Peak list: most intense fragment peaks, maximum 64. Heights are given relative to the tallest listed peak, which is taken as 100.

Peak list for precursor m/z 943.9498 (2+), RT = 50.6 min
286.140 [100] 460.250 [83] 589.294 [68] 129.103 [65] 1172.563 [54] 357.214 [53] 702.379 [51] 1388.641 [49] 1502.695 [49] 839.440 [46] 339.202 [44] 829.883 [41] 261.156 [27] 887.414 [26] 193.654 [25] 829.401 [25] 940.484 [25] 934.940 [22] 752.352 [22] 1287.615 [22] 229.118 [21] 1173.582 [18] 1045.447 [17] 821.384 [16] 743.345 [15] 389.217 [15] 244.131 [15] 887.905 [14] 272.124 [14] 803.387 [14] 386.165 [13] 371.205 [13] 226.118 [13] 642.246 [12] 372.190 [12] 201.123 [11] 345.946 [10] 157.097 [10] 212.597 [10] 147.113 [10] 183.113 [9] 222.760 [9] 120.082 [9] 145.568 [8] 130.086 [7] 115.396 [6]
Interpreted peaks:
mz,ion
147.113,y1 +K
261.156,y2 +N
389.217,y3 +Q
460.250,y4 +A
589.294,y5 +E
702.379,y6 +L
839.440,y7 +H
940.484,y8 +T
1172.563,y10 +TM
1287.615,y11 +D
1388.641,y12 +T
1502.695,y13 +N
829.883,y15^2 +GV
887.414,y16^2 +D
229.118,b2 +ID
286.140,b3 +G
129.103,y1-H2O
130.086,y1-NH3
244.131,y2-NH3
371.205,y3-H2O
372.190,y3-NH3
743.345,y13-NH3^2
821.384,y15-NH3^2
201.123,a2
934.940,parent-H2O^2
157.097,int(GV)
272.124,int(DGV)
386.165,int(DGVN)
Candidates:
* IDGVNTDTMTHLEAQNK, secure
Molecular formula: C77H127N23O30S
Backbone bonds with an ion: 15 of 16
Source protein: LIM domain-binding protein 3 (LDB3, O75112)
Order not shown by the fragments: T8-M9

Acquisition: The sample originates from Homo sapiens. The fragments were produced by HCD.